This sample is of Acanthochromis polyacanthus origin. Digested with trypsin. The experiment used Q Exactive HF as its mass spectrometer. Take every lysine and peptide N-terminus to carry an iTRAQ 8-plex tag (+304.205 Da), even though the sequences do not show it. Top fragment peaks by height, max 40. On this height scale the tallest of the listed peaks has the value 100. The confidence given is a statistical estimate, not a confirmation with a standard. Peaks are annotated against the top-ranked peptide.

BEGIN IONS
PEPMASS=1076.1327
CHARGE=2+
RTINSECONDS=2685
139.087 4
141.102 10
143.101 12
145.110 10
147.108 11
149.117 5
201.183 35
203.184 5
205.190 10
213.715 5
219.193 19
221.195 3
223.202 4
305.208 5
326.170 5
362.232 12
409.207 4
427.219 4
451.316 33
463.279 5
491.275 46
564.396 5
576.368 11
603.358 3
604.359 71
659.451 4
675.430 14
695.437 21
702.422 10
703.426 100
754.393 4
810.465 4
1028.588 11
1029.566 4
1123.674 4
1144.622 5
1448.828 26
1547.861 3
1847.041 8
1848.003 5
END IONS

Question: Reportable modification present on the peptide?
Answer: No, nothing to report.

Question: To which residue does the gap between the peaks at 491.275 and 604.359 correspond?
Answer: The separation is 113.084, consistent with leucine or isoleucine (L/I) at residue mass 113.084.

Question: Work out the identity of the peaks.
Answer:
- y1, 451.32
- y2, 564.40
- y3, 695.44
- y4, 810.47
- y7, 1123.67
- y10, 1448.83
- b1, 362.23
- b2, 491.28
- b3, 604.36
- b4, 703.43
- b7, 1028.59
- a2, 463.28
- a3, 576.37
- a4, 675.43
- internal PLD, 326.17
- internal PLDT, 427.22

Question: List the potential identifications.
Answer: GELVPLDTVLDMIK (confidence 99%)